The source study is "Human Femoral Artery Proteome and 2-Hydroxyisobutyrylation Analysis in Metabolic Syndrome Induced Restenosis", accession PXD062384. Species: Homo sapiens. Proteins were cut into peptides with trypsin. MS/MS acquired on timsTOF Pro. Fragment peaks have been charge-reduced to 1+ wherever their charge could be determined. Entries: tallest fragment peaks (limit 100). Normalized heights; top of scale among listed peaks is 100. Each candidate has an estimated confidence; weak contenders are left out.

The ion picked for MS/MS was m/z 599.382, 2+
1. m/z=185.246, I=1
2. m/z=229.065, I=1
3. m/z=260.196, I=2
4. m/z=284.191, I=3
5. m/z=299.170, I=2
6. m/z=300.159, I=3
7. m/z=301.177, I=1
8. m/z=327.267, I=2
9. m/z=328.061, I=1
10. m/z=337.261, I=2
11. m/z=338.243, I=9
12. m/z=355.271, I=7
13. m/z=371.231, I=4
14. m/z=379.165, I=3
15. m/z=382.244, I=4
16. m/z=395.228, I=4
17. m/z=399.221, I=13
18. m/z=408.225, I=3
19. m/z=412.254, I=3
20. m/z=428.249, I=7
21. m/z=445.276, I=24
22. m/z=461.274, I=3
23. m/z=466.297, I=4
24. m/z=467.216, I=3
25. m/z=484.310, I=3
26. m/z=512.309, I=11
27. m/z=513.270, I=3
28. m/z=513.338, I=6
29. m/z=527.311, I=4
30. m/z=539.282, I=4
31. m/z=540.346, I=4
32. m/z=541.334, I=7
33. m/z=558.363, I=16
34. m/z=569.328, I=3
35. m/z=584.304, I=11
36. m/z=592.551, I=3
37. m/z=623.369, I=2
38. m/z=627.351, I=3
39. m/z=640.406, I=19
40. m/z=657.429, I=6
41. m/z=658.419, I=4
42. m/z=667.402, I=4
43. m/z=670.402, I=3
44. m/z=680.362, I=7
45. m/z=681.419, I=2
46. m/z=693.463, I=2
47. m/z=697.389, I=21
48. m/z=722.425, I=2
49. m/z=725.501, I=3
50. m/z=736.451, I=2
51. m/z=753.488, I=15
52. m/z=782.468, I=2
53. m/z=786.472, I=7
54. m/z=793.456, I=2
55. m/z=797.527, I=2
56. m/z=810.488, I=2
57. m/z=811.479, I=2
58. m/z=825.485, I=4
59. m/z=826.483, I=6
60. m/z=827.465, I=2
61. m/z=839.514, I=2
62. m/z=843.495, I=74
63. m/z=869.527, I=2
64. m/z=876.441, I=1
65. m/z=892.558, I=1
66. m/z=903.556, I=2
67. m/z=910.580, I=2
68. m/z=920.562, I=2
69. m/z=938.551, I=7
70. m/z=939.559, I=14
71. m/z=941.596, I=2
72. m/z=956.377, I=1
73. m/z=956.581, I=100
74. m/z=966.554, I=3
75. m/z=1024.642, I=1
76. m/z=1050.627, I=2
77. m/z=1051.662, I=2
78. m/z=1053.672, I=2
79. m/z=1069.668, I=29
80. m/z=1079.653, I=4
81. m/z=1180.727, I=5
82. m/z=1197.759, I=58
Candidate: SVLAAVVIANLK (0.99)
PTMs: none; Calculated monoisotopic mass: 1196.7493 Da; Explained intensity: 28%; Bond coverage: 6 of 11; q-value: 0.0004; Source protein: Pendrin (SLC26A4, O43511); Protein's organism: Homo sapiens; Order not fixed by the main ion series: S1-A4, A5-V6, A9-N10
Peaks accounted for: {"y2": 260.196, "b4": 371.231, "y4-NH3": 428.249, "y4": 445.276, "a6": 513.338, "b6": 541.334, "y5": 558.363, "b7": 640.406, "y6": 657.429, "b8": 753.488, "b10-H2O": 920.562, "b10": 938.551, "b11": 1051.662, "parent": 1197.759}